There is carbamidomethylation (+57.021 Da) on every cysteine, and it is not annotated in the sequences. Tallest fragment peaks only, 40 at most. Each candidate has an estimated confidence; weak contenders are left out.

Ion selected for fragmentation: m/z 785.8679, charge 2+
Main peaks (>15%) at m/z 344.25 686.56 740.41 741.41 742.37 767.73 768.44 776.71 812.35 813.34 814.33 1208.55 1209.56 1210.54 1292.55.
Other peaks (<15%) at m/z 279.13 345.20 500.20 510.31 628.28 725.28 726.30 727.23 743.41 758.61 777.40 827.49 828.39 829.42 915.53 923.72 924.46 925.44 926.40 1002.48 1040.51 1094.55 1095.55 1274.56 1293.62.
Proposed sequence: LTAASSPSEVDSFPY, good
PTMs: none; Calculated monoisotopic mass: 1569.7199 Da; Precursor mass error: +0.9 ppm; Explained intensity: 15%; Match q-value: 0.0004
Explained peaks: 279.13 y2+; 727.23 y6+; 776.71 precursor-H2O++; 915.53 a10+; 925.44 b10-H2O+ or y8-H2O+; 1040.51 y9+ or b11-H2O+; 1274.56 b13-H2O+; 1292.55 b13+; 1293.62 b13+ isotope

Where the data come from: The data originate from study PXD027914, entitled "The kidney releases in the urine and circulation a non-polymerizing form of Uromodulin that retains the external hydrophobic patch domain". The biological source of the sample is Homo sapiens. The sample: method: Orbitrap Fusion Lumos, chymotrypsin digest, CID. Protease: chymotrypsin. The technique used to fragment the peptides was CID. Fragments were measured at unit resolution, so match them within 0.5 m/z.